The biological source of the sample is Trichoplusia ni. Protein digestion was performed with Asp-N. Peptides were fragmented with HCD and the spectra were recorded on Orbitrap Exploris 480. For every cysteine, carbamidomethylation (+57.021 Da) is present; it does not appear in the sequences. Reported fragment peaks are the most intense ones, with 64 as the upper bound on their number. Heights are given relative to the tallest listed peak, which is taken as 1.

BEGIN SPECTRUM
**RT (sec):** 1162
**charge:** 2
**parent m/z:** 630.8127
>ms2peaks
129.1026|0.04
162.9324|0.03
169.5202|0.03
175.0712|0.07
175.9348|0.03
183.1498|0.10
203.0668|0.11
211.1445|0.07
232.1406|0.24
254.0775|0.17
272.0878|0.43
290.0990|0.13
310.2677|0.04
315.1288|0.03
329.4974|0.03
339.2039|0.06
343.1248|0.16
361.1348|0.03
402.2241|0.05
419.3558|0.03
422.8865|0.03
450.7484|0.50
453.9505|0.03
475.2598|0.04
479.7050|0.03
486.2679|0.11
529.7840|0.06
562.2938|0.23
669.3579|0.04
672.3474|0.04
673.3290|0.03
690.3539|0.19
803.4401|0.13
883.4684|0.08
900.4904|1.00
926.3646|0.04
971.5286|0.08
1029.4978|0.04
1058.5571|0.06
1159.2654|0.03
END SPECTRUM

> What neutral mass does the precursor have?
That works out to 1259.611 Da: (m/z − 1.00728) × 2.

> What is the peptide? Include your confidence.
DSSAPLQSKDGR
Reliability: very high, 99%

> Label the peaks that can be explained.
ion	m/z
y8+	900.4904
y8++	450.7484
b3-H2O+	272.0878
y2+	232.1406
y5+	562.2938
y6+	690.3539
b4-H2O+	343.1248
y7+	803.4401
b3+	290.0990
b2+	203.0668
y9++	486.2679
internal-PL-CO	183.1498
y9+	971.5286
y8-NH3+	883.4684
internal-PL	211.1445
a2+	175.0712
internal-PLQ	339.2039
y10++	529.7840
y10+	1058.5571
y7++	402.2241
internal-PLQSKD	669.3579
y4+	475.2598
y6-H2O+	672.3474
b4+	361.1348
y6-NH3+	673.3290

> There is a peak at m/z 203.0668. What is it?
For m/z 203.0668, the assignment is b2+: the first 2 residues (DS), charge 1+.

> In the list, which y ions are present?
y2, y4, y5, y6, y7, y8, y9 and y10.

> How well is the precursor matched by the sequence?
Referenced to the computed m/z of 630.8126, the error is +0.2 ppm.

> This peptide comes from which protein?
Protein PRRC2C-like (LOC113493000, A0A7E5VE28), residues 360 to 371.